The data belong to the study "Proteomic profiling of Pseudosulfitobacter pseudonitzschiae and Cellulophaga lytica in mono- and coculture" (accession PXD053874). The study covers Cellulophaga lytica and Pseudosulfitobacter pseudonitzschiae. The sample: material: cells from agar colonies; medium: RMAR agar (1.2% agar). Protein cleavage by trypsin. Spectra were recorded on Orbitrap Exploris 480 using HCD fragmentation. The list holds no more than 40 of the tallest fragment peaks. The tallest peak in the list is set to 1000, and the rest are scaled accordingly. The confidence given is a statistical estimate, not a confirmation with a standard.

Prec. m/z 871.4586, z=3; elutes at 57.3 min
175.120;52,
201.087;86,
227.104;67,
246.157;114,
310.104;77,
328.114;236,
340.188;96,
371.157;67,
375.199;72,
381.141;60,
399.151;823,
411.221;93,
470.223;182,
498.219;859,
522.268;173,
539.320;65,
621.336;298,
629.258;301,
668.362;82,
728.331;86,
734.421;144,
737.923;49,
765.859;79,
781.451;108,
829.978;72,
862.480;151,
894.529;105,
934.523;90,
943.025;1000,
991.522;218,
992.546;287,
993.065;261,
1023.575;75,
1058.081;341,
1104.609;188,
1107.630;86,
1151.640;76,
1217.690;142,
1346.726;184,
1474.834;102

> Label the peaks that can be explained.
943.03  y16++
498.22  b5+
399.15  b4+
1058.08  y18++
629.26  b6+
621.34  y5+
328.11  b3+
991.52  y8+
1104.61  y9+
1346.73  y11+
470.22  a5+
522.27  y4+
862.48  y7+
734.42  y6+
1217.69  y10+
246.16  y2+
1474.83  y12+
340.19  internal-PEL
201.09  internal-EA
728.33  b7+
668.36  internal-PELAKE
310.10  b3-H2O+
829.98  y14++
375.20  y3+
371.16  a4+
227.10  internal-PE
539.32  internal-PELAK
381.14  b4-H2O+
175.12  y1+
737.92  y12++

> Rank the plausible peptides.
[Gln->pyro-Glu]-QSEAVMVPELAKELLEQIVFEAR (prob. 99%)